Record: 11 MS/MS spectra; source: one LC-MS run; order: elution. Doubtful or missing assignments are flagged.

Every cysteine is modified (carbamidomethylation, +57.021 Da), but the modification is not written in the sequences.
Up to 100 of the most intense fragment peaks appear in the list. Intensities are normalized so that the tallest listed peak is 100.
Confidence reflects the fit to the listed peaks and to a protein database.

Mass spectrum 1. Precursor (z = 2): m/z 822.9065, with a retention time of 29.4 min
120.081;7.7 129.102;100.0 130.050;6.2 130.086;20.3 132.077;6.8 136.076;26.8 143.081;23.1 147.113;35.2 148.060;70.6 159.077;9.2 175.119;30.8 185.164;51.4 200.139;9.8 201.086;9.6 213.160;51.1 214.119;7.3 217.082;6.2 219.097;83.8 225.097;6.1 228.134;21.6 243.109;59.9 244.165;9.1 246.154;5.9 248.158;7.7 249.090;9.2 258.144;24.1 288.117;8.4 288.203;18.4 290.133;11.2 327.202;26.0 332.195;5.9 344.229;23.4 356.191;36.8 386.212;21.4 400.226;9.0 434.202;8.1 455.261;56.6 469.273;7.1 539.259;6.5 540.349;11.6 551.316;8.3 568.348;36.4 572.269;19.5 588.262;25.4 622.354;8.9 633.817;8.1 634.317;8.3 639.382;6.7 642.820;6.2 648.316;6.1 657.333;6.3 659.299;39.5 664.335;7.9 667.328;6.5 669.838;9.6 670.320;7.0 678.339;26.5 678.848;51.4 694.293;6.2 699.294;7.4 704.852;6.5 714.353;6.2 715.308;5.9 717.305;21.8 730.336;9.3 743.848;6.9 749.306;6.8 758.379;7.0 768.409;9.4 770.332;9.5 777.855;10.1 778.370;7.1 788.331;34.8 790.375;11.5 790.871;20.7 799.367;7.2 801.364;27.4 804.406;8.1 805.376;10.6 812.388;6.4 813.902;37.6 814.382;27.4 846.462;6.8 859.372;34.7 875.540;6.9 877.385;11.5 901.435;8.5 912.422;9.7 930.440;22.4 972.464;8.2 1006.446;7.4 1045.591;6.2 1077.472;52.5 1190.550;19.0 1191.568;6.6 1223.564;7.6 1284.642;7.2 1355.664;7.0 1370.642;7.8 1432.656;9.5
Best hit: VLNQIAEKN(deam)GSEAAAE
Estimated probability: 0.95
Observed mass: 1643.798 Da
What each peak is: 130.050 (y1-H2O); 148.060 (y1); 185.164 (a2); 201.086 (y2-H2O); 213.160 (b2); 214.119 (int(AAA)); 219.097 (y2); 288.117 (int(SEA)); 290.133 (y3); 327.202 (b3); 356.191 (int(LNQ)); 455.261 (b4); 469.273 (int(LNQI)); 540.349 (a5); 551.316 (b5-NH3); 568.348 (b5); 622.354 (b6-NH3); 633.817 (b12-H2O++); 634.317 (b12-NH3++); 639.382 (b6); 642.820 (b12++); 669.838 (b13-NH3++); 678.339 (b13++); 704.852 (b14-H2O++); 749.306 (y8); 813.902 (prec-H2O++); 814.382 (prec-NH3++); 859.372 (y9-H2O); 877.385 (y9); 1006.446 (y10); 1077.472 (y11); 1190.550 (y12); 1284.642 (b12); 1355.664 (b13); 1432.656 (y14)

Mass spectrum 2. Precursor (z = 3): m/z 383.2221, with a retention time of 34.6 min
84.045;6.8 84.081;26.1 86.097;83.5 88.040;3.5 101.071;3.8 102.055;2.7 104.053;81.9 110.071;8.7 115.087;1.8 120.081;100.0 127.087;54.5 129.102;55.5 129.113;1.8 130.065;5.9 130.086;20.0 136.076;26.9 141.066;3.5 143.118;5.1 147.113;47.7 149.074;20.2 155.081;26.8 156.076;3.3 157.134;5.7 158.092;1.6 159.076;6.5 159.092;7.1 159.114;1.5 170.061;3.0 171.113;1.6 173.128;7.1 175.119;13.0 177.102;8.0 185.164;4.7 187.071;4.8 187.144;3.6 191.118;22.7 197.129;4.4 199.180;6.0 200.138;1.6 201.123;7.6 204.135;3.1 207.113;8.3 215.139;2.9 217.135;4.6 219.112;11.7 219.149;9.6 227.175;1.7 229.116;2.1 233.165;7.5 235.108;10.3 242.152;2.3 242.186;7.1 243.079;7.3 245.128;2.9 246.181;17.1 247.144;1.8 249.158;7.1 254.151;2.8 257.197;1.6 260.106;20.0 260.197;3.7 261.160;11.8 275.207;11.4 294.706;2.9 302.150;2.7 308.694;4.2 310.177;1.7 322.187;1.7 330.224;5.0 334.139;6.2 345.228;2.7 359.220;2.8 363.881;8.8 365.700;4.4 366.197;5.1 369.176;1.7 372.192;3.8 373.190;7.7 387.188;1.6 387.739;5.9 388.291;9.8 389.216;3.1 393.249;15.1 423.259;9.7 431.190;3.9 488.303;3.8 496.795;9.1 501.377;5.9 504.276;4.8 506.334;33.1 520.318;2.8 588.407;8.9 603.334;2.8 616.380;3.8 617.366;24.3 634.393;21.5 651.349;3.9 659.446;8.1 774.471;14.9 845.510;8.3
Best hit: GPFADASLLKK picked at isotope +1
Estimated probability: 0.99
Observed mass: 1146.644 Da (M+1 peak)
What each peak is: 84.081 (immonium K-NH3); 86.097 (immonium L/I); 88.040 (immonium D); 120.081 (immonium F); 127.087 (a2); 129.102 (y1-H2O); 130.086 (y1-NH3); 147.113 (y1); 155.081 (b2); 257.197 (y2-H2O); 275.207 (y2); 294.706 (y5++); 302.150 (b3); 330.224 (y6++); 334.139 (int(FAD)); 363.881 (y10+++); 373.190 (b4); 387.188 (int(DASL)); 387.739 (y7++); 388.291 (y3); 423.259 (y8++); 431.190 (int(PFAD)); 496.795 (y9++); 501.377 (y4); 588.407 (y5); 659.446 (y6); 774.471 (y7); 845.510 (y8)

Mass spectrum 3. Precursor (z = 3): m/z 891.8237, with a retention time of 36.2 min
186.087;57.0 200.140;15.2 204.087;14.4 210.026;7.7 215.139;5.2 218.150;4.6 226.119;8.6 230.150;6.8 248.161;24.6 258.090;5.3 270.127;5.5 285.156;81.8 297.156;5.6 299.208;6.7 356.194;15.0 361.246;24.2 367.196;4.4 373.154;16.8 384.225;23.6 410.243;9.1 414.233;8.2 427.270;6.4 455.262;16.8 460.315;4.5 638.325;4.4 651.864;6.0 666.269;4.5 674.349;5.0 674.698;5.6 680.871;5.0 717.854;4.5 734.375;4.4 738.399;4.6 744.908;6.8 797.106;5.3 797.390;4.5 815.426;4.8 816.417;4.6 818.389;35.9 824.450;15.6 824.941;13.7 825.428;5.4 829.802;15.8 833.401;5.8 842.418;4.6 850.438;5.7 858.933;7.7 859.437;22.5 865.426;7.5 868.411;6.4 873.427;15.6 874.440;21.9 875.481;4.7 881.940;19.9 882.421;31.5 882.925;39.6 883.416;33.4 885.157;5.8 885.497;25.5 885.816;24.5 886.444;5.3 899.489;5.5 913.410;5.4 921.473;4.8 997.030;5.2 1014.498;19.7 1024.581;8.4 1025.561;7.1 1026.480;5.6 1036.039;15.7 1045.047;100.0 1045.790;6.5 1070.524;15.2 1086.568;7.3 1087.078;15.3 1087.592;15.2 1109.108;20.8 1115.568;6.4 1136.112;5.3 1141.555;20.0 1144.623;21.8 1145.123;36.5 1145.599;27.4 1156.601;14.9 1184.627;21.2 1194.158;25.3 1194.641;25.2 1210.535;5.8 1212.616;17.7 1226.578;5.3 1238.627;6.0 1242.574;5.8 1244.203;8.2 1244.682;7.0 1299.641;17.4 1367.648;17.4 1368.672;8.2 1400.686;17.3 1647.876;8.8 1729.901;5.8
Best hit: GQVVAKPGSVTPHTKFEGEVYVLTK picked at isotope +2
Estimated probability: 0.90
Observed mass: 2672.449 Da (M+2 peak)
What each peak is: 186.087 (b2); 230.150 (y2-H2O); 248.161 (y2); 285.156 (b3); 299.208 (int(VAK)); 361.246 (y3); 367.196 (b4-NH3); 384.225 (b4); 427.270 (a5); 455.262 (b5); 460.315 (y4); 815.426 (y14-H2O++); 885.157 (prec-H2O+++); 885.497 (prec-H2O+++ isotope); 1024.581 (b11); 1036.039 (y19-H2O++); 1045.047 (y19++); 1109.108 (y20++); 1136.112 (y21-NH3++); 1144.623 (y21++); 1145.123 (y21++ isotope); 1184.627 (y10); 1194.158 (y22++); 1647.876 (y14)

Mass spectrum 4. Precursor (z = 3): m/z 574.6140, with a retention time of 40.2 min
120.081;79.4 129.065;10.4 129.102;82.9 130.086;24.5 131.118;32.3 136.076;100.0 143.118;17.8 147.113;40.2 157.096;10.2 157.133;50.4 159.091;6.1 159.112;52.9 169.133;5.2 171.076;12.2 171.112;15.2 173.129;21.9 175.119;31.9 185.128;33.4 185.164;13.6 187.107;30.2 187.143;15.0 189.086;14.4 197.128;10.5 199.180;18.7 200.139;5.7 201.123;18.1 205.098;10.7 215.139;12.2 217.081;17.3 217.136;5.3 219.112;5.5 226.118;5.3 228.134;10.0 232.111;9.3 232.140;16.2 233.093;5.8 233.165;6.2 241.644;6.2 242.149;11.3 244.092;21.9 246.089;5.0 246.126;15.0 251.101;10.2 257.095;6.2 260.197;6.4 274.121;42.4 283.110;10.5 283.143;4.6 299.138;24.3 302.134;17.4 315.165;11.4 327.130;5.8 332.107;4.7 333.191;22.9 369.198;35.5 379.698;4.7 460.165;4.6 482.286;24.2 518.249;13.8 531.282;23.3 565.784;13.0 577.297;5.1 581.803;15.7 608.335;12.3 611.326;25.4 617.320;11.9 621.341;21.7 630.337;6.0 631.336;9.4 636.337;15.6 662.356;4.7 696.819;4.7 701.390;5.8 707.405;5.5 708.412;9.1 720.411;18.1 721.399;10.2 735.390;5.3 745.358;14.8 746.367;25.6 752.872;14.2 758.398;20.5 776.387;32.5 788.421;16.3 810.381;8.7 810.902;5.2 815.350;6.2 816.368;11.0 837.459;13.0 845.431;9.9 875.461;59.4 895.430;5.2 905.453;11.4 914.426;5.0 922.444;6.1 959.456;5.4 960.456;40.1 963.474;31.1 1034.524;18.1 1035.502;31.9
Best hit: TDDQVKEFFEIHGR picked at isotope +1
Estimated probability: 0.99
Observed mass: 1720.820 Da (M+1 peak)
What each peak is: 120.081 (immonium F); 175.119 (y1); 189.086 (a2); 217.081 (b2); 232.140 (y2); 241.644 (y4++); 332.107 (b3); 369.198 (y3); 379.698 (y6++); 460.165 (b4); 482.286 (y4); 581.803 (y9++); 611.326 (y5); 631.336 (y10++); 745.358 (b12++); 752.872 (y12++); 758.398 (y6); 810.381 (y13++); 816.368 (b7); 905.453 (y7); 1034.524 (y8)

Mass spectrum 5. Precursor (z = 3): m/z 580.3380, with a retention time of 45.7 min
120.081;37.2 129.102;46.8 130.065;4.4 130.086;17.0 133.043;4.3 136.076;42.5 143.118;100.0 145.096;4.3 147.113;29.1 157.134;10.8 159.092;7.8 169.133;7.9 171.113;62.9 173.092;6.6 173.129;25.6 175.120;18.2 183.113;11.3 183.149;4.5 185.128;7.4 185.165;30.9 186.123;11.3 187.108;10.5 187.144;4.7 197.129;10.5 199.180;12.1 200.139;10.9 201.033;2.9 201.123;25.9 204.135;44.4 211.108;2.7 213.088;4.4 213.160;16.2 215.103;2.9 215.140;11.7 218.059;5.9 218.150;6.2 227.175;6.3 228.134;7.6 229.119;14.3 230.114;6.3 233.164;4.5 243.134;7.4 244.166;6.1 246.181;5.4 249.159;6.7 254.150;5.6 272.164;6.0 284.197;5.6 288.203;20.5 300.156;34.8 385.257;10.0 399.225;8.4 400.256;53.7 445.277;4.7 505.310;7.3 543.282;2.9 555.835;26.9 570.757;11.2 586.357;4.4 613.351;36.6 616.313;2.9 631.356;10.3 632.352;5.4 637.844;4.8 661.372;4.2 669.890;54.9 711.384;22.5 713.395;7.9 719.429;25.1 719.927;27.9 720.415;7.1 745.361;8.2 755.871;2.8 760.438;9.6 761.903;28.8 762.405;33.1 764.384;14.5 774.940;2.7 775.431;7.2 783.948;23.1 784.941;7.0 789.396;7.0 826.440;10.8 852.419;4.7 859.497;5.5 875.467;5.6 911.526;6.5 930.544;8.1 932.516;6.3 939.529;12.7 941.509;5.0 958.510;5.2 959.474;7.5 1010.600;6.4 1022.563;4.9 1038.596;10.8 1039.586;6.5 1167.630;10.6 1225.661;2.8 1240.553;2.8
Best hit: GLEVLDTGRPISVPVGK picked at isotope +2
Estimated probability: 0.99
Observed mass: 1737.992 Da (M+2 peak)
What each peak is: 129.102 (y1-H2O); 130.086 (y1-NH3); 143.118 (a2); 147.113 (y1); 169.133 (int(VP-CO)); 171.113 (b2); 173.129 (int(IS-CO)); 183.113 (int(IS-H2O)); 185.165 (int(VL-CO)); 186.123 (y2-H2O); 187.108 (y2-NH3); 197.129 (int(VP)); 201.123 (int(IS)); 204.135 (y2); 211.108 (int(EV-H2O)); 213.160 (int(VL)); 215.140 (int(LE-CO)); 229.119 (int(EV)); 243.134 (int(LE)); 254.150 (int(PVG)); 272.164 (a3); 300.156 (b3); 399.225 (b4); 400.256 (y4); 505.310 (y10++); 555.835 (y11++); 586.357 (y6); 613.351 (y12++); 661.372 (y13-NH3++); 669.890 (y13++); 719.429 (y14++); 719.927 (y14++ isotope); 774.940 (y15-H2O++); 775.431 (y15-NH3++); 783.948 (y15++); 941.509 (b9)

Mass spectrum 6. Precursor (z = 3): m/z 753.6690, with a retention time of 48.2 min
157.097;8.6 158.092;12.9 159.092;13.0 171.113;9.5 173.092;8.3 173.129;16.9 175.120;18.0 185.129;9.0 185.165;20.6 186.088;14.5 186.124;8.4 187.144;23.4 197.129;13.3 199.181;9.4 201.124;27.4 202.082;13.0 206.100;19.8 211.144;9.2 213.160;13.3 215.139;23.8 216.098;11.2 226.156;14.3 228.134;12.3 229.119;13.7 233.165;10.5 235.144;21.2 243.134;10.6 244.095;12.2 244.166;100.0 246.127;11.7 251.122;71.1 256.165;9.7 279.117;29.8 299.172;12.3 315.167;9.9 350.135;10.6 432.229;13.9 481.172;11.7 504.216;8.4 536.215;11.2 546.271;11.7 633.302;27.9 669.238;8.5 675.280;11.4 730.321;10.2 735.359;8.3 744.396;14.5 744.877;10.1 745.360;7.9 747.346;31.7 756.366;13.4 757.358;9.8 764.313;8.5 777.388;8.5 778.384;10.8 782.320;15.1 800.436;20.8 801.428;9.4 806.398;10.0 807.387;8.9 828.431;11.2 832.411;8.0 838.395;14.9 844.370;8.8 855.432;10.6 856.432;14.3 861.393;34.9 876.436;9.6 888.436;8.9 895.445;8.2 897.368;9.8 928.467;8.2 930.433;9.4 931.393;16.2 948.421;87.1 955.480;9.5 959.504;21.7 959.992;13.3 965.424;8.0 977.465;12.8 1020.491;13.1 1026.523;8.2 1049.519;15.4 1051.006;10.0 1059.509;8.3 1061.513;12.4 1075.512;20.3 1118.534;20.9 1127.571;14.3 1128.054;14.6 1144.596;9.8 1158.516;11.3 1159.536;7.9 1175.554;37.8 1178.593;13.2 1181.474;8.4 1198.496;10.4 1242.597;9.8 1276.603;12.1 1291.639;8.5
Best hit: MISDMGMKSTGGLSNNSNGMPK picked at isotope +2
Estimated probability: 0.90
Observed mass: 2257.985 Da (M+2 peak)
What each peak is: 216.098 (int(TGG)); 226.156 (y2-H2O); 228.134 (int(GGL)); 244.166 (y2); 315.167 (int(LSN)); 432.229 (y4); 546.271 (y5); 633.302 (y6); 730.321 (y7-NH3); 747.346 (y7); 844.370 (y8-NH3); 861.393 (y8); 931.393 (y9-NH3); 948.421 (y9); 1061.513 (y10); 1118.534 (y11); 1158.516 (y12-NH3); 1175.554 (y12); 1276.603 (y13)

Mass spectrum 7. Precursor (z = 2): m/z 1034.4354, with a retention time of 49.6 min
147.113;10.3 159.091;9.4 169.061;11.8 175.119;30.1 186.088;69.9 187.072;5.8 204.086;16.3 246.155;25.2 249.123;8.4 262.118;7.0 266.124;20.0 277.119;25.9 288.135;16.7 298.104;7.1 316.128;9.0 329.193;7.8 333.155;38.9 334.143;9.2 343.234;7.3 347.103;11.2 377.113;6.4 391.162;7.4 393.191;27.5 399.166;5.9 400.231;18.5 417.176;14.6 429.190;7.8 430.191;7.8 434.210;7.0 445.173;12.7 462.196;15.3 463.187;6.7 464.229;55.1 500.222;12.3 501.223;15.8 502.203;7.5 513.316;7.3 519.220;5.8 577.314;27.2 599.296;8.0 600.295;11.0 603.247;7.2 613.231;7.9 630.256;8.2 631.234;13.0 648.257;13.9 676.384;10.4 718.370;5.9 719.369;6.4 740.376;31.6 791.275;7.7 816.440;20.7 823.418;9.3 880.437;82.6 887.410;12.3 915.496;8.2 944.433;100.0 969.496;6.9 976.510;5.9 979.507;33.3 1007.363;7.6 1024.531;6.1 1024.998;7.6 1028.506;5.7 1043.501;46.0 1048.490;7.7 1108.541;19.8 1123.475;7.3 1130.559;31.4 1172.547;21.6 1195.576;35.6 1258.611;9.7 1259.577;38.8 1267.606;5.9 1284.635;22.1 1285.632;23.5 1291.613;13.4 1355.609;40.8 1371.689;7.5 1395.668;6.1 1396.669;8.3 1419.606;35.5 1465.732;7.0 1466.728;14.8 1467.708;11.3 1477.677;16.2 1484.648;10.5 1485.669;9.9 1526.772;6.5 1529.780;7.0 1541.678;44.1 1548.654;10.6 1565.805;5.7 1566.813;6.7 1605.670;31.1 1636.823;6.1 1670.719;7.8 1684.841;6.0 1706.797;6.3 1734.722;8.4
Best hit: ANFMGECTEVGMYIAMSR picked at isotope +1
Estimated probability: 0.65
Alternatives: AN(deam)FMGECTEVGMYIAMSR, probability 0.10
Observed mass: 2066.856 Da (M+1 peak)
What each peak is (first sequence): 169.061 (b2-NH3); 175.119 (y1); 186.088 (b2); 316.128 (b3-NH3); 333.155 (b3); 393.191 (y3); 464.229 (y4); 577.314 (y5); 740.376 (y6); 1734.722 (y15)

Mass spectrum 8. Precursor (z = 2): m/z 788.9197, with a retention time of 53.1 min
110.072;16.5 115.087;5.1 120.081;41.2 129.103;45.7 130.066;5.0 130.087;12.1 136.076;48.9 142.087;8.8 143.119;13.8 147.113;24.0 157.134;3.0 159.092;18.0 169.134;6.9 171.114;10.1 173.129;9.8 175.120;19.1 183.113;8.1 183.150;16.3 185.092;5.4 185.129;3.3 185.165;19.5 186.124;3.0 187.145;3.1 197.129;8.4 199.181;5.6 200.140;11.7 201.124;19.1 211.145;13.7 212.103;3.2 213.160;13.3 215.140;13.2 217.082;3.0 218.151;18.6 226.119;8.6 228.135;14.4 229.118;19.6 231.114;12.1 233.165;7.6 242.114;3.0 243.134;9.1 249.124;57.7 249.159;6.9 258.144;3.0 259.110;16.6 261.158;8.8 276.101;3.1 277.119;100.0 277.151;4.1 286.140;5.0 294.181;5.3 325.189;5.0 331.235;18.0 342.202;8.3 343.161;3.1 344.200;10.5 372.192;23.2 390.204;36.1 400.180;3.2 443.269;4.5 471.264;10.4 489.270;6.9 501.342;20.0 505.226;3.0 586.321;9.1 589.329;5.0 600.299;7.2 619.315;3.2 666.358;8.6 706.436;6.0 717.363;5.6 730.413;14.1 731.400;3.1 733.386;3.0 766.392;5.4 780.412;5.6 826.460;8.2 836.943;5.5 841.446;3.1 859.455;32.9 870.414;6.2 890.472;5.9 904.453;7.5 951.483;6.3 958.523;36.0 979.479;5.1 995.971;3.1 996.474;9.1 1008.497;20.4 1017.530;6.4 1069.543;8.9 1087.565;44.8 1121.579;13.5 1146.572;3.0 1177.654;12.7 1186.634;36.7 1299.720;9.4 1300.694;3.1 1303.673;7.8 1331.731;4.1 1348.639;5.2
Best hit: EFIVEVENDGIIAK picked at isotope +1
Estimated probability: 0.99
Observed mass: 1575.825 Da (M+1 peak)
What each peak is: 120.081 (immonium F); 129.103 (y1-H2O); 130.087 (y1-NH3); 143.119 (int(GI-CO)); 147.113 (y1); 157.134 (int(IA-CO)); 171.114 (int(GI)); 185.129 (int(IA)); 185.165 (int(IV-CO)); 200.140 (y2-H2O); 201.124 (y2-NH3); 213.160 (int(IV)); 218.151 (y2); 229.118 (int(VE)); 249.124 (a2); 259.110 (b2-H2O); 277.119 (b2); 286.140 (int(DGI)); 331.235 (y3); 342.202 (int(IVE)); 343.161 (int(VEN)); 372.192 (b3-H2O); 390.204 (b3); 471.264 (b4-H2O); 489.270 (b4); 501.342 (y5); 600.299 (b5-H2O); 730.413 (y7); 841.446 (y8-H2O); 859.455 (y8); 958.523 (y9); 1087.565 (y10); 1186.634 (y11); 1299.720 (y12)

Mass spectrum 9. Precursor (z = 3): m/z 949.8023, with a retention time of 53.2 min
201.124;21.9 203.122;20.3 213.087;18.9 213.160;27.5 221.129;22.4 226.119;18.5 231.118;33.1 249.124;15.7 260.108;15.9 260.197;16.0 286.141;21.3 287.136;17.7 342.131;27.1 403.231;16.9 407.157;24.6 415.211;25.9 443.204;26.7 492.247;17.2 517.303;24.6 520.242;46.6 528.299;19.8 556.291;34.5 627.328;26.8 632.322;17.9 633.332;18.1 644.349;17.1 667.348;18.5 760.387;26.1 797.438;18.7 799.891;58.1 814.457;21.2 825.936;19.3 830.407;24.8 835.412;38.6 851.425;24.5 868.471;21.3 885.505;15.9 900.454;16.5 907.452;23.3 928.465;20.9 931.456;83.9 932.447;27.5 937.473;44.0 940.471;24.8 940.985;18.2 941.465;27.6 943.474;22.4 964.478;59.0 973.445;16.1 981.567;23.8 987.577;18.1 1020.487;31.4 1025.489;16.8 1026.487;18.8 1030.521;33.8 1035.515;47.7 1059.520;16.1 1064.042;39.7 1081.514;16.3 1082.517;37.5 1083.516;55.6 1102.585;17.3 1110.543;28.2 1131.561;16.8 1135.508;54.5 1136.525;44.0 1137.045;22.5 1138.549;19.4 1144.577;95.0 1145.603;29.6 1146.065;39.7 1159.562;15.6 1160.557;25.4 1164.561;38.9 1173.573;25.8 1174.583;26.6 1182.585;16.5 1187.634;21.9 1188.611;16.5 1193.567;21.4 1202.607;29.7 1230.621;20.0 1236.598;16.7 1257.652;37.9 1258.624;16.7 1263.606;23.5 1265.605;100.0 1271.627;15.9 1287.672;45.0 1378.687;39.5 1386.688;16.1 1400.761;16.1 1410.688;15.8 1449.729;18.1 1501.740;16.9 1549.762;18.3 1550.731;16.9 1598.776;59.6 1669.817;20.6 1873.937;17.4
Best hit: FTGHLAGLALYYEFKDAGCDLTAGQK picked at isotope +1
Estimated probability: 0.90
Observed mass: 2846.385 Da (M+1 peak)
What each peak is: 221.129 (a2); 231.118 (b2-H2O); 249.124 (b2); 403.231 (y4); 415.211 (a4); 443.204 (b4); 528.299 (a5); 556.291 (b5); 627.328 (b6); 797.438 (b8); 868.471 (b9); 900.454 (y25+++); 940.471 (b17-H2O++); 940.985 (b17-NH3++); 943.474 (prec-H2O+++); 981.567 (b10); 1020.487 (y10); 1025.489 (y18++); 1110.543 (y20++); 1135.508 (y11); 1137.045 (y21-H2O++); 1146.065 (y21++); 1202.607 (y22++); 1263.606 (y12); 1410.688 (y13)

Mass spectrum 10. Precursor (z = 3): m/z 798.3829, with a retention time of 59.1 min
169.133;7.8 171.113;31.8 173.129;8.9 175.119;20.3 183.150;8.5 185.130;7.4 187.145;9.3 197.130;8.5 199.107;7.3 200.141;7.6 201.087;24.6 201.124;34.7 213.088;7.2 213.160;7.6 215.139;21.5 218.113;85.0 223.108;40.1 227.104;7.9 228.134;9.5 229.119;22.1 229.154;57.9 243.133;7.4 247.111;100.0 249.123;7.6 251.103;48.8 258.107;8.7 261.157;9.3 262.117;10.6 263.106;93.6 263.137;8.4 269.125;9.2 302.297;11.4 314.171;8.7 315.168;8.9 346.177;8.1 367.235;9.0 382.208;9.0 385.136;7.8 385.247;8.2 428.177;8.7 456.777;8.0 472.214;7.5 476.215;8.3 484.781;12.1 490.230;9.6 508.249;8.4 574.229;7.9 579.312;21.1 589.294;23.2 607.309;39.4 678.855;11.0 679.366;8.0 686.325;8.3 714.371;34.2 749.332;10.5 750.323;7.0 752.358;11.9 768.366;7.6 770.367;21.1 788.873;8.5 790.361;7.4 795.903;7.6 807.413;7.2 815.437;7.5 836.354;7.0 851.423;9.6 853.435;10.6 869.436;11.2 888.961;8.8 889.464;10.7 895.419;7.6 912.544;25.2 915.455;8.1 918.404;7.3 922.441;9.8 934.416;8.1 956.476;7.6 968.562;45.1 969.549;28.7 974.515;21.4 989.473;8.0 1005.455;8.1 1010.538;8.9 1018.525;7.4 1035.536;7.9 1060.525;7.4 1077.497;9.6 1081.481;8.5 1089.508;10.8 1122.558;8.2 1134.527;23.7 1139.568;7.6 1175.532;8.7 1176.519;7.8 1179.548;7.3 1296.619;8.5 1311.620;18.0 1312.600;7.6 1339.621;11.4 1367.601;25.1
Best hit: SYLSGVYVSPDGAFNFAN(deam)ATLAQ
Estimated probability: 0.45
Alternatives: SYLSGVYVSPDGAFN(deam)FANATLAQ, probability 0.40; SYLSGVYVSPDGAFNFANATLAQ picked at isotope +1, probability 0.05
Observed mass: 2392.127 Da
What each peak is (first sequence): 201.087 (y2-NH3); 218.113 (y2); 223.108 (a2); 251.103 (b2); 258.107 (int(AN(deam)A)); 314.171 (y3-NH3); 346.177 (b3-H2O); 490.230 (b5-H2O); 508.249 (b5); 579.312 (a6); 589.294 (b6-H2O); 607.309 (b6); 752.358 (b7-H2O); 770.367 (b7); 851.423 (b8-H2O); 869.436 (b8); 956.476 (b9); 1296.619 (b13)

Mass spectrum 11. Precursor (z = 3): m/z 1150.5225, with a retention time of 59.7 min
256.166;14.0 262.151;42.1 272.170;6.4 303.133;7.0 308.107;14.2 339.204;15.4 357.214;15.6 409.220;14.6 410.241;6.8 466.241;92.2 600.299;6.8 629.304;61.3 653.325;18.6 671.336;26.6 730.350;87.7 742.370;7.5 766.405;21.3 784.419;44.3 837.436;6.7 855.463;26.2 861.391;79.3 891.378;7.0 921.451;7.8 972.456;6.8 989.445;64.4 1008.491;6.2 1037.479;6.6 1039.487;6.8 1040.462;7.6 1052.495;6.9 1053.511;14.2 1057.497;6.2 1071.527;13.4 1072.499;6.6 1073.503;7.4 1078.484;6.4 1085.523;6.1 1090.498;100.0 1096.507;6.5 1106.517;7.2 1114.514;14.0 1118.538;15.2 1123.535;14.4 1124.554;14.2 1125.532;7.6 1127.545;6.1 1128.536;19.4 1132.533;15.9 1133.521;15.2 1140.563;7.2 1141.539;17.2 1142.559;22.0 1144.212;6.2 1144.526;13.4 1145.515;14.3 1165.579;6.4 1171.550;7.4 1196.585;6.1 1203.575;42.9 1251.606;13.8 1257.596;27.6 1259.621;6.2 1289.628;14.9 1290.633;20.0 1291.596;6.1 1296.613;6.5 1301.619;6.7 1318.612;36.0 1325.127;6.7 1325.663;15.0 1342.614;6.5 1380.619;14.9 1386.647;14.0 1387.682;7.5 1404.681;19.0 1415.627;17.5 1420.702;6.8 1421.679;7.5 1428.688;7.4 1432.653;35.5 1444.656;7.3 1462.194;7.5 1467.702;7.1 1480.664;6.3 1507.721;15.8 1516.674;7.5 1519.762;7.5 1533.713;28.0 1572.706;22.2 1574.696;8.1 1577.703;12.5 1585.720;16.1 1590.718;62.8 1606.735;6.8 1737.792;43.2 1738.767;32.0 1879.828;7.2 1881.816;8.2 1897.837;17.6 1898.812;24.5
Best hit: AALTADEIATEADFFCFGTNDLTQMTFGFSR picked at isotope +2
Estimated probability: 0.60
Observed mass: 3448.546 Da (M+2 peak)
What each peak is: 256.166 (b3); 262.151 (y2); 339.204 (b4-H2O); 357.214 (b4); 409.220 (y3); 410.241 (b5-H2O); 466.241 (y4); 861.391 (y15++); 1444.656 (y25-NH3++); 1881.816 (y16)

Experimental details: Enzymatic digestion was performed using trypsin.